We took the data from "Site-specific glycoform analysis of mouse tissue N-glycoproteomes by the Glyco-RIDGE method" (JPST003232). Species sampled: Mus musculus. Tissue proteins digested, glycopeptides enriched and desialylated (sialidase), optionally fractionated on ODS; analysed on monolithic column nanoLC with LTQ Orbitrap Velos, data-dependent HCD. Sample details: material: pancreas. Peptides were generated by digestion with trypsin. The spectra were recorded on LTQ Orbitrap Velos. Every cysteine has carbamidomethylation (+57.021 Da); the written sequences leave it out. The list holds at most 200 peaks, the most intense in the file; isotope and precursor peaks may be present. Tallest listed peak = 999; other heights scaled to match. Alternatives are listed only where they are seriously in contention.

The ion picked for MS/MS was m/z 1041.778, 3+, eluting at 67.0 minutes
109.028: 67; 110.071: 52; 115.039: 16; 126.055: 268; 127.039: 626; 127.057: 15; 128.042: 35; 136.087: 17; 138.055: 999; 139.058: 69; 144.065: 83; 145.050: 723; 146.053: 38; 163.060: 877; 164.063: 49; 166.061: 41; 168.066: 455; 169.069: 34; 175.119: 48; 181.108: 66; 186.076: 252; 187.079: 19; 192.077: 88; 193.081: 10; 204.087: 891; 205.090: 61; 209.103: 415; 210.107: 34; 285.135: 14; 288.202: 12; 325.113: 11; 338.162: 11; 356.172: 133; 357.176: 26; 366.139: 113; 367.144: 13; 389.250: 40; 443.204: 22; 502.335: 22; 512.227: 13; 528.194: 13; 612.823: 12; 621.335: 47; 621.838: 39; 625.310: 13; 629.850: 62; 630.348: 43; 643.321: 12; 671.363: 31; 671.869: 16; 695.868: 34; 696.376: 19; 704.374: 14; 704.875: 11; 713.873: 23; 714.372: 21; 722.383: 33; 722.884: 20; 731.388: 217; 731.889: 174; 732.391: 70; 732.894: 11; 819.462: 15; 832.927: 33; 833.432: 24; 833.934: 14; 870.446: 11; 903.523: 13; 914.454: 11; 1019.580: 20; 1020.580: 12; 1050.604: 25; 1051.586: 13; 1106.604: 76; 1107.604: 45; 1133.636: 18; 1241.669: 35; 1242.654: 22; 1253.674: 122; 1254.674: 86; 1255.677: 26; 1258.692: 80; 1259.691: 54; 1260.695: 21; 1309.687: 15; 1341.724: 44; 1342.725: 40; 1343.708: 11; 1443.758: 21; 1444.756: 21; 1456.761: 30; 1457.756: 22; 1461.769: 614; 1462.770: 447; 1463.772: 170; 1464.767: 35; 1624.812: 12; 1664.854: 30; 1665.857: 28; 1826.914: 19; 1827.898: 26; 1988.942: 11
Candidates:
#1 AHFSSLN[Glycan:HexNAc2Hex9]LTIR (confidence 90%)
Mods: an N-glycan of composition HexNAc2Hex9 on N7
Chemical formula: C126H207N19O71
Share of listed intensity explained: 61%
Bonds covered: 8 of 10
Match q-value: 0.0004
Source protein: Integrin alpha-1 (Itga1, Q3V3R4)
Residues: 1096-1106
Taxon: Mus musculus
Observed mass: 3122.312 Da
Order not shown by the fragments: A1-H2, S5-L6
Assigned peaks: 110.07 imm. H, 138.06 HexNAc fragment oxonium, 139.06 HexNAc fragment oxonium isotope, 144.07 HexNAc fragment oxonium, 168.07 HexNAc-2H2O oxonium, 169.07 HexNAc-2H2O oxonium isotope, 175.12 y1, 181.11 a2, 186.08 HexNAc-H2O oxonium, 187.08 HexNAc-H2O oxonium isotope, 204.09 HexNAc oxonium, 205.09 HexNAc oxonium isotope, 209.10 b2, 210.11 b2 isotope, 285.14 HF internal, 288.20 y2, 338.16 b3-18, 356.17 b3, 357.18 b3 isotope, 366.14 HexHexNAc oxonium, 367.14 HexHexNAc oxonium isotope, 389.25 y3, 443.20 b4, 502.34 y4, 512.23 b5-18, 528.19 Hex2HexNAc oxonium, 625.31 b6-18, 629.85 Y0^2+, 630.35 Y0^2+ isotope, 643.32 b6, 731.39 Y1^2+, 731.89 Y1^2+ isotope, 732.39 Y1^2+ 2nd isotope, 732.89 Y1^2+ 3rd isotope, 832.93 Y2^2+, 833.43 Y2^2+ isotope, 833.93 Y2^2+ 2nd isotope, 870.45 b8, 903.52 y8, 1050.60 y9, 1258.69 Y0, 1259.69 Y0 isotope, 1260.70 Y0 2nd isotope, 1461.77 Y1, 1462.77 Y1 isotope, 1463.77 Y1 2nd isotope, 1464.77 Y1 3rd isotope, 1664.85 Y2, 1665.86 Y2 isotope, 1826.91 Y3, 1988.94 Y4